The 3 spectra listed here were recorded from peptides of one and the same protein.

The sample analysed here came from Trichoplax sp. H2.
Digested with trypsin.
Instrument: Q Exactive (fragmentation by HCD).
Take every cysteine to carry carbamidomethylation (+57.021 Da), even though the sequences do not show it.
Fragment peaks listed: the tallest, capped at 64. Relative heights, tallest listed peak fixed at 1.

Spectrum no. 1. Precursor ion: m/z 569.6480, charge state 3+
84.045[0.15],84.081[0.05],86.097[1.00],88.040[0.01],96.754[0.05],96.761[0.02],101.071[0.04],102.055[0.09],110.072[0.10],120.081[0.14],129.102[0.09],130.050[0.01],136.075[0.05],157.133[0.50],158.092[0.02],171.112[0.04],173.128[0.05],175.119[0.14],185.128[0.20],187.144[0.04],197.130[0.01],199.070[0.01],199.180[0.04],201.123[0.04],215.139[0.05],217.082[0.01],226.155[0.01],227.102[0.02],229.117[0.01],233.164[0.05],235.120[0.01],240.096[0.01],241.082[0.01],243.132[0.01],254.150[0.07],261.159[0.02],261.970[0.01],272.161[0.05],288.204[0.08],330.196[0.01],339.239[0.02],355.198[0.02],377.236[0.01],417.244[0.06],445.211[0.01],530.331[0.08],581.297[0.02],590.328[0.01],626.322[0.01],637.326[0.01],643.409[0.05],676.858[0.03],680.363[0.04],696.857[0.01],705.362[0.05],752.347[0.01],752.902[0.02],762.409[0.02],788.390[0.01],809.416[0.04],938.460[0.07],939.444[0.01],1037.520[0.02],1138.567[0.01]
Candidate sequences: {"AILGTLTVEEVYKDR": "confident"}
Fragment annotation:
84.045[0.15] "E-H2O immonium",84.081[0.05] "K-NH3 immonium",86.097[1.00] "L/I immonium",88.040[0.01] "D immonium",96.754[0.05] "unknown",96.761[0.02] "unknown",101.071[0.04] "unknown",102.055[0.09] "E immonium",110.072[0.10] "unknown",120.081[0.14] "unknown",129.102[0.09] "unknown",130.050[0.01] "unknown",136.075[0.05] "Y immonium",157.133[0.50] "a2+",158.092[0.02] "y1-NH3+",171.112[0.04] "internal-LG",173.128[0.05] "internal-TV-CO",175.119[0.14] "y1+",185.128[0.20] "b2+",187.144[0.04] "internal-TL-CO",197.130[0.01] "unknown",199.070[0.01] "unknown",199.180[0.04] "unknown",201.123[0.04] "internal-TV",215.139[0.05] "internal-TL",217.082[0.01] "unknown",226.155[0.01] "unknown",227.102[0.02] "unknown",229.117[0.01] "internal-VE",233.164[0.05] "unknown",235.120[0.01] "unknown",240.096[0.01] "unknown",241.082[0.01] "unknown",243.132[0.01] "unknown",254.150[0.07] "internal-LGT-H2O",261.159[0.02] "unknown",261.970[0.01] "unknown",272.161[0.05] "internal-LGT",288.204[0.08] "unknown",330.196[0.01] "unknown",339.239[0.02] "unknown",355.198[0.02] "unknown",377.236[0.01] "unknown",417.244[0.06] "unknown",445.211[0.01] "unknown",530.331[0.08] "unknown",581.297[0.02] "y4+",590.328[0.01] "unknown",626.322[0.01] "y10++",637.326[0.01] "unknown",643.409[0.05] "unknown",676.858[0.03] "y11++",680.363[0.04] "y5+",696.857[0.01] "y12-NH3++",705.362[0.05] "y12++",752.347[0.01] "unknown",752.902[0.02] "y13-H2O++",762.409[0.02] "unknown",788.390[0.01] "unknown",809.416[0.04] "y6+",938.460[0.07] "y7+",939.444[0.01] "unknown",1037.520[0.02] "y8+",1138.567[0.01] "y9+"

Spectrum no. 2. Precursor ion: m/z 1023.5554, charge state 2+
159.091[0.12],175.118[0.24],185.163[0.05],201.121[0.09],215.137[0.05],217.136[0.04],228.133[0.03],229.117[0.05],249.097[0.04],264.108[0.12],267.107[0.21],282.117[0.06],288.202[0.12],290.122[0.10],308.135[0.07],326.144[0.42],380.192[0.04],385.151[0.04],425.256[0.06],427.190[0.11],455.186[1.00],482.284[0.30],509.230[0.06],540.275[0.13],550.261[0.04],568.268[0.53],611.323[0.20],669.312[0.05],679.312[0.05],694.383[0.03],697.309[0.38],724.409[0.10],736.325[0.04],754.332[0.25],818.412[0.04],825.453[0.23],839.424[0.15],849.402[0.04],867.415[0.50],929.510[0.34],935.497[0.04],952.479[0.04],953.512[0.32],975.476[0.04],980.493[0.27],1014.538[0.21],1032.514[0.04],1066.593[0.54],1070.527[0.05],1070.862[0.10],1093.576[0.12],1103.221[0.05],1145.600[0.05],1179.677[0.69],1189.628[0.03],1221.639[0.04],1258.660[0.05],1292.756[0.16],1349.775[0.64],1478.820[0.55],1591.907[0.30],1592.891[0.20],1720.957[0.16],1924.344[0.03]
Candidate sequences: {"STHEIEGIILQTLEGHLR": "confident"}
Fragment annotation:
159.091[0.12] "unknown",175.118[0.24] "y1+",185.163[0.05] "unknown",201.121[0.09] "unknown",215.137[0.05] "internal-TL",217.136[0.04] "unknown",228.133[0.03] "unknown",229.117[0.05] "unknown",249.097[0.04] "internal-HE-H2O",264.108[0.12] "unknown",267.107[0.21] "internal-HE",282.117[0.06] "unknown",288.202[0.12] "y2+",290.122[0.10] "unknown",308.135[0.07] "b3-H2O+",326.144[0.42] "b3+",380.192[0.04] "internal-HEI",385.151[0.04] "unknown",425.256[0.06] "y3+",427.190[0.11] "a4+",455.186[1.00] "b4+",482.284[0.30] "y4+",509.230[0.06] "internal-HEIE",540.275[0.13] "a5+",550.261[0.04] "b5-H2O+",568.268[0.53] "b5+",611.323[0.20] "y5+",669.312[0.05] "a6+",679.312[0.05] "unknown",694.383[0.03] "unknown",697.309[0.38] "b6+",724.409[0.10] "y6+",736.325[0.04] "b7-H2O+",754.332[0.25] "b7+",818.412[0.04] "unknown",825.453[0.23] "y7+",839.424[0.15] "a8+",849.402[0.04] "b8-H2O+",867.415[0.50] "b8+",929.510[0.34] "y16++",935.497[0.04] "y8-H2O+",952.479[0.04] "unknown",953.512[0.32] "y8+",975.476[0.04] "unknown",980.493[0.27] "b9+",1014.538[0.21] "precursor-H2O++",1032.514[0.04] "unknown",1066.593[0.54] "y9+",1070.527[0.05] "unknown",1070.862[0.10] "unknown",1093.576[0.12] "b10+",1103.221[0.05] "unknown",1145.600[0.05] "unknown",1179.677[0.69] "y10+",1189.628[0.03] "unknown",1221.639[0.04] "b11+",1258.660[0.05] "unknown",1292.756[0.16] "y11+",1349.775[0.64] "y12+",1478.820[0.55] "y13+",1591.907[0.30] "y14+",1592.891[0.20] "unknown",1720.957[0.16] "y15+",1924.344[0.03] "unknown"

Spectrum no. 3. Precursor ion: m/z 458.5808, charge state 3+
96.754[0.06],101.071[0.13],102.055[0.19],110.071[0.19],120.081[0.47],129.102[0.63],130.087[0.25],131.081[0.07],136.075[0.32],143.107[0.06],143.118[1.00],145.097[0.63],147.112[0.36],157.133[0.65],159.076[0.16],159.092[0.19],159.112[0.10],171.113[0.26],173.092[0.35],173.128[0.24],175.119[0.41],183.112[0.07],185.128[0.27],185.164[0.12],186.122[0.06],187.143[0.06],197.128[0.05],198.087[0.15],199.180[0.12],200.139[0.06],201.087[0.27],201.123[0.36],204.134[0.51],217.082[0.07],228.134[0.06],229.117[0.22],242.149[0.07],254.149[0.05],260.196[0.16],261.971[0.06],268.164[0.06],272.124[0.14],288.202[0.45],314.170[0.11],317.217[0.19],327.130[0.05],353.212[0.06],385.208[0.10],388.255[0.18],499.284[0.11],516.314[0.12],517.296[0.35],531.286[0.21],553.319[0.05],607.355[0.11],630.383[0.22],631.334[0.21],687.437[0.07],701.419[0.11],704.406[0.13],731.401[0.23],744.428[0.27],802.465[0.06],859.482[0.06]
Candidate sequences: {"AVGSAEASAIEAIGK": "confident"}
Fragment annotation:
96.754[0.06] "unknown",101.071[0.13] "unknown",102.055[0.19] "E immonium",110.071[0.19] "unknown",120.081[0.47] "unknown",129.102[0.63] "y1-H2O+",130.087[0.25] "y1-NH3+",131.081[0.07] "unknown",136.075[0.32] "unknown",143.107[0.06] "unknown",143.118[1.00] "a2+",145.097[0.63] "unknown",147.112[0.36] "y1+",157.133[0.65] "unknown",159.076[0.16] "unknown",159.092[0.19] "unknown",159.112[0.10] "y3++",171.113[0.26] "b2+",173.092[0.35] "unknown",173.128[0.24] "unknown",175.119[0.41] "unknown",183.112[0.07] "unknown",185.128[0.27] "unknown",185.164[0.12] "unknown",186.122[0.06] "y2-H2O+",187.143[0.06] "unknown",197.128[0.05] "unknown",198.087[0.15] "unknown",199.180[0.12] "unknown",200.139[0.06] "a3+",201.087[0.27] "unknown",201.123[0.36] "unknown",204.134[0.51] "y2+",217.082[0.07] "unknown",228.134[0.06] "b3+",229.117[0.22] "unknown",242.149[0.07] "internal-AIG",254.149[0.05] "unknown",260.196[0.16] "unknown",261.971[0.06] "unknown",268.164[0.06] "unknown",272.124[0.14] "internal-AEA",288.202[0.45] "unknown",314.170[0.11] "internal-AIE",317.217[0.19] "y3+",327.130[0.05] "unknown",353.212[0.06] "unknown",385.208[0.10] "internal-AIEA",388.255[0.18] "y4+",499.284[0.11] "y5-H2O+",516.314[0.12] "unknown",517.296[0.35] "y5+",531.286[0.21] "unknown",553.319[0.05] "unknown",607.355[0.11] "unknown",630.383[0.22] "y6+",631.334[0.21] "unknown",687.437[0.07] "unknown",701.419[0.11] "y7+",704.406[0.13] "unknown",731.401[0.23] "unknown",744.428[0.27] "unknown",802.465[0.06] "unknown",859.482[0.06] "y9+"

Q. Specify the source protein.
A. Band 7 domain-containing protein (TRIADDRAFT_28679, B3S497, Trichoplax adhaerens).

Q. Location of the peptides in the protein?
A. STHEIEGIILQTLEGHLR (94-111), AILGTLTVEEVYKDR (112-126), AVGSAEASAIEAIGK (320-334).

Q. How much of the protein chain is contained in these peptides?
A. 11%, that is 48 of 426 residues.